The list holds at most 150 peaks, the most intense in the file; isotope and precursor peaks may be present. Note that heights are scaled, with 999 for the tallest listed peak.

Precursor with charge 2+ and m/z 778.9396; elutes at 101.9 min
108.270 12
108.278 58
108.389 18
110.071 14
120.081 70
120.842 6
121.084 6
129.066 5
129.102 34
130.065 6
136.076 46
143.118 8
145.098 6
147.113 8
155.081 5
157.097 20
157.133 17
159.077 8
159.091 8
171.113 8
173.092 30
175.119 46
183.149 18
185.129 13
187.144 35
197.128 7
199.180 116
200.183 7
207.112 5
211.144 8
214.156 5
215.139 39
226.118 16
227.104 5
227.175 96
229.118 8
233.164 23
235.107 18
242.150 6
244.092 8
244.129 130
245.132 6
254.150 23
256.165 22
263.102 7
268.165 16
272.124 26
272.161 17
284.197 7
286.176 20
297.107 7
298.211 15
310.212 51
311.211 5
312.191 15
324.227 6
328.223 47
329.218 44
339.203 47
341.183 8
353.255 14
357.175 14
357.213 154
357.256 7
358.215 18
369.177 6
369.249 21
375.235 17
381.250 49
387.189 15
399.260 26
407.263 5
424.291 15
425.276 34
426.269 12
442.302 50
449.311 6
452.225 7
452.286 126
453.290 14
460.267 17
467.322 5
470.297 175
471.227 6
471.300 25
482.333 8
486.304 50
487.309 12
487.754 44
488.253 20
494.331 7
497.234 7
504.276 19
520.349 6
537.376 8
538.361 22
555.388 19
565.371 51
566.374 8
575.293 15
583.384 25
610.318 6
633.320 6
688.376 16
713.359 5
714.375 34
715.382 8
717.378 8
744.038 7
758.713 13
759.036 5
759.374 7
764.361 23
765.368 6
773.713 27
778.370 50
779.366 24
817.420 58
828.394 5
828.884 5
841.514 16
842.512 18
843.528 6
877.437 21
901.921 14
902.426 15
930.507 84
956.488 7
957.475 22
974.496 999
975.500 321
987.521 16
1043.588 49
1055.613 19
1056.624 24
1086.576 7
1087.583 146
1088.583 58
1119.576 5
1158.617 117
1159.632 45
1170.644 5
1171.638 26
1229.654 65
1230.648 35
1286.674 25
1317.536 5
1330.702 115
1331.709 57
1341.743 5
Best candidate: LLTAAIPIMEELSR
Certainty: very high
Competing matches: none found
Chemical formula: C69H121N17O21S
Precursor error: +0.2 ppm
Protein match: Regulatory protein, IclR (Pden_0188, A1AYG0)
Protein positions: 105-118
Protein's organism: Paracoccus denitrificans
Annotation: 175.119: y1+ | 375.235: y3+ | 504.276: y4+ | 633.320: y5+ | 764.361: y6+ | 877.437: y7+ | 974.496: y8+ | 487.754: y8++ | 1087.583: y9+ | 1158.617: y10+ | 1229.654: y11+ | 1330.702: y12+ | 227.175: b2+ | 328.223: b3+ | 399.260: b4+ | 470.297: b5+ | 583.384: b6+ | 956.488: y8-H2O+ | 957.475: y8-NH3+ | 310.212: b3-H2O+ | 381.250: b4-H2O+ | 452.286: b5-H2O+ | 565.371: b6-H2O+ | 199.180: a2+ | 442.302: a5+ | 555.388: a6+ | 145.098: internal TA-CO | 155.081: internal TA-H2O | 157.133: internal AI-CO | 173.092: internal TA | 183.149: internal IP-CO | 185.129: internal AI | 187.144: internal LT-CO | 197.128: internal LT-H2O | 211.144: internal IP | 215.139: internal LT | 226.118: internal TAA-H2O | 244.129: internal TAA | 245.132: internal IM | 256.165: internal AAI | 268.165: internal LTA-H2O | 286.176: internal LTA | 324.227: internal IPI | 357.213: internal LTAA | 471.227: internal PIME | 200.183: a2+ isotope | 358.215: internal LTAA isotope | 453.290: b5-H2O+ isotope | 471.300: b5+ isotope | 488.253: y8++ isotope | 566.374: b6-H2O+ isotope | 765.368: y6+ isotope | 975.500: y8+ isotope | 1088.583: y9+ isotope | 1230.648: y11+ isotope | 1331.709: y12+ isotope
Likely interfering peptide: GTLDQLIELDWVR, 2+, precursor 779.41. Ions: 159.077: b2+ | 272.161: b3+ | 387.189: b4+ | 460.267: y3+ | 575.293: y4+ | 688.376: y5+ | 817.420: y6+ | 930.507: y7+ | 1043.588: y8+ | 1286.674: y10+

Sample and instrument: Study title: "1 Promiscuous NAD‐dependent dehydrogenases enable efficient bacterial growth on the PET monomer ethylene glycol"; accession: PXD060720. In terms of species, the sample is from Paracoccus denitrificans SD1. Experimental condition: material: cells. Enzyme used for proteolysis: trypsin. Tandem mass spectra were obtained on Orbitrap Exploris 480 by means of HCD fragmentation.